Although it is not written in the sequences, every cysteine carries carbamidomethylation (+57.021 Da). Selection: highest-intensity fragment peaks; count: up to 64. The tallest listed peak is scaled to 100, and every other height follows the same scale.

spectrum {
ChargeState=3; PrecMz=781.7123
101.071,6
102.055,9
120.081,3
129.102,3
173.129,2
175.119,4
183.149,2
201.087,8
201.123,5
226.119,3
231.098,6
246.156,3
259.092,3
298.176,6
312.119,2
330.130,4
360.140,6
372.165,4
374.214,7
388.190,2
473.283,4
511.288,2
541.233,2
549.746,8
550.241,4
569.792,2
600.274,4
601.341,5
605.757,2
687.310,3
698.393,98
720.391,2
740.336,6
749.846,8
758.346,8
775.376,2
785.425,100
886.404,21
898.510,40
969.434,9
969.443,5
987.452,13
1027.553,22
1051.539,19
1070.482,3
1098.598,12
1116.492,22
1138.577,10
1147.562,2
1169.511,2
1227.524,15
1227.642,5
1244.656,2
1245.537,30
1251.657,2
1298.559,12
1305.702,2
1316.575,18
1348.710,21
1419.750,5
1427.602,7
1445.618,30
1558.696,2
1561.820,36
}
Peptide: FSHLDSAQTEEAEISPQVQAR
P(correct): 99%
Elemental formula: C99H155N29O37 | Calculated monoisotopic mass: 2342.1139 Da | Precursor mass error: +0.5 ppm | Explained intensity: 80% | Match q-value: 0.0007 | Neutral mass: 2342.115 Da | Order taken from the database: F1-H3, L4-D5
Ion assignments:
  101.071 imm(Q)
  102.055 imm(E)
  120.081 imm(F)
  173.129 IS-CO internal
  175.119 y(1)
  201.087 EA internal
  201.123 IS internal
  226.119 PQ internal
  231.098 TE internal
  246.156 y(2)
  259.092 EE internal
  298.176 ISP internal
  312.119 EEA-H2O internal
  330.130 EEA internal
  360.140 TEE internal
  372.165 b(3)
  374.214 y(3)
  473.283 y(4)
  549.746 b(10)-H2O++
  550.241 b(10)-NH3++
  600.274 b(5)
  601.341 y(5)
  687.310 b(6)
  698.393 y(6)
  740.336 b(7)-H2O
  758.346 b(7)
  785.425 y(7)
  886.404 b(8)
  898.510 y(8)
  969.443 b(9)-H2O
  987.452 b(9)
  1027.553 y(9)
  1098.598 y(10)
  1116.492 b(10)
  1227.524 b(11)-H2O
  1227.642 y(11)
  1245.537 b(11)
  1298.559 b(12)-H2O
  1316.575 b(12)
  1427.602 b(13)-H2O
  1445.618 b(13)
  1558.696 b(14)

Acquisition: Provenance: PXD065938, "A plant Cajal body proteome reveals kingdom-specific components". Organism(s): Nicotiana benthamiana. Sample conditions: material: leaf nuclear fractions and isolated Cajal bodies; extract: fluorescence-activated sorted nuclei and particles, crosslink reversed; method: label-free, Orbitrap Exploris 480, top20 HCD; pooled peak list. Protein cleavage by trypsin. The peak lists were processed by MaxQuant, which moves fragments of known charge to their 1+ m/z.